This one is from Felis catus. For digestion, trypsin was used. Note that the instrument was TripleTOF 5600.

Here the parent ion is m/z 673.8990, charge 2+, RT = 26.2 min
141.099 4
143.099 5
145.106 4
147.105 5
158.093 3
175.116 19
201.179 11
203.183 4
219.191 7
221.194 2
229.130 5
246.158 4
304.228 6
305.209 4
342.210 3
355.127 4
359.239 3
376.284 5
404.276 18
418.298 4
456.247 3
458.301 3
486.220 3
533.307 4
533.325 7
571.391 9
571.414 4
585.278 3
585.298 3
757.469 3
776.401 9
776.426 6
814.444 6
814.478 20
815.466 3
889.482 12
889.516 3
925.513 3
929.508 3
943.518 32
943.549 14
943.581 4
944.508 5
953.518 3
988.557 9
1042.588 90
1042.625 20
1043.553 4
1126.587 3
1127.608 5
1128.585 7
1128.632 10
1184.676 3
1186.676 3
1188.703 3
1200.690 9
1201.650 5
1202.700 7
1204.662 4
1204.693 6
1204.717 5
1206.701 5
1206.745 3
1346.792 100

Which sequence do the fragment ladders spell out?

For precursor m/z 673.8990 and charge 2+: neutral mass 1345.783 Da.

The y series is read from the C-terminus and starts from water plus a proton (19.018):
y1 175.116: +156.098 = R
y2 246.158: +71.042 = A
y3 359.239: +113.081 = L/I
y4 458.301: +99.062 = V
y5 571.391: +113.090 = L/I
y 757.469: +186.078 = perhaps W, or A + D, or E + G (order unknown)
y 814.478: +57.009 = G
y 943.518: +129.040 = E
Interval from the last y ion to the full peptide (MH+): 403.27 = V with the terminal +304.21

The b series is read from the N-terminus and starts from a proton (1.007):
b1 404.276: +403.269 = V with the terminal +304.21
b2 533.325: +129.049 = E
b 776.401: +243.076 = perhaps D + Q, or E + N (order unknown)
b 889.482: +113.081 = L/I
b 988.557: +99.075 = V
What is left from the last b ion to MH+ less water: 340.22 = an unread stretch

These steps get as far as [iTRAQ8plex]-VEG<gap 186.078>LVLAR, leaving the gaps open. Each L may be isoleucine.

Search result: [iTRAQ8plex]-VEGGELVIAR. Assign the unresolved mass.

186.078 = GE (calculated 186.064)
Total: 1345.787 Da calculated, 1345.783 Da from the precursor.

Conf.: 99%
Annotation: 175.116 is y1; 246.158 is y2; 359.239 is y3; 458.301 is y4; 571.391 is y5; 757.469 is y7; 814.478 is y8; 943.518 is y9; 404.276 is b1; 533.325 is b2; 776.401 is b5; 889.482 is b6; 988.557 is b7; 158.093 is y1-17; 229.130 is y2-17; 342.210 is y3-17; 925.513 is y9-18; 376.284 is a1; 1346.792 is p; 305.209 is intact tag